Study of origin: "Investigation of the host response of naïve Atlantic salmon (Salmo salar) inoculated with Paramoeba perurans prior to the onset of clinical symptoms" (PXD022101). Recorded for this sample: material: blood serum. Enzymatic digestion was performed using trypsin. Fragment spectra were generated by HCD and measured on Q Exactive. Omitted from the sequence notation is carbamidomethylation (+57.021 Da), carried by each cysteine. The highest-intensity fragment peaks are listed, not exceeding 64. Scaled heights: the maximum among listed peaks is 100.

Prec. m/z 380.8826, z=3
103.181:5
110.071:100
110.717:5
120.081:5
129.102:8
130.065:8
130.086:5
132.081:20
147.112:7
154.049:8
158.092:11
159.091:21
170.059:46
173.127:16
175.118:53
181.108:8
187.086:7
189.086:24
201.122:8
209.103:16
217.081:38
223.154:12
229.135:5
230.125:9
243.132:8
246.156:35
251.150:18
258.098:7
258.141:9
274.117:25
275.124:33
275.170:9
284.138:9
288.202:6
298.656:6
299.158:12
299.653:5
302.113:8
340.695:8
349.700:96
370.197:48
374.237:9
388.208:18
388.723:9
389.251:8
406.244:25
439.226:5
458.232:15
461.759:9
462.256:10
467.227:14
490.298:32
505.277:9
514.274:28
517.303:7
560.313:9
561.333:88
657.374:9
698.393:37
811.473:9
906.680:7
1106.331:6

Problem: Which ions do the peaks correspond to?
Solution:
110.071 → immonium H
349.700 → y6++
561.333 → y5
175.118 → y1
217.081 → int(SE)
698.393 → y6
490.298 → y4
514.274 → y9++
406.244 → y7++
189.086 → int(SE-CO)
251.150 → int(LH)
209.103 → int(HA)
173.127 → a2
467.227 → int(SELH)
223.154 → int(LH-CO)
158.092 → y1-NH3
462.256 → y8-NH3++
461.759 → y8-H2O++
811.473 → y7
505.277 → y9-H2O++
389.251 → y3
201.122 → b2
243.132 → int(EL)
340.695 → y6-H2O++
181.108 → int(HA-CO)
288.202 → y2

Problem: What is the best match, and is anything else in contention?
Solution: LSELHATTLR (confidence 99%)

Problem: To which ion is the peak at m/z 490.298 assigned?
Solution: m/z 490.298 corresponds to y4, i.e. the last 4 residues (TTLR), charge 1+.

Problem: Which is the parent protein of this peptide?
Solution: Hemoglobin subunit alpha-4 (HBA4, C0H789), residues 85 to 94.

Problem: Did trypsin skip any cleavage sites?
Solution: Missed cleavages: none.

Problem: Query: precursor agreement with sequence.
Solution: The mass error is -3.4 ppm, as the calculated m/z is 380.8839.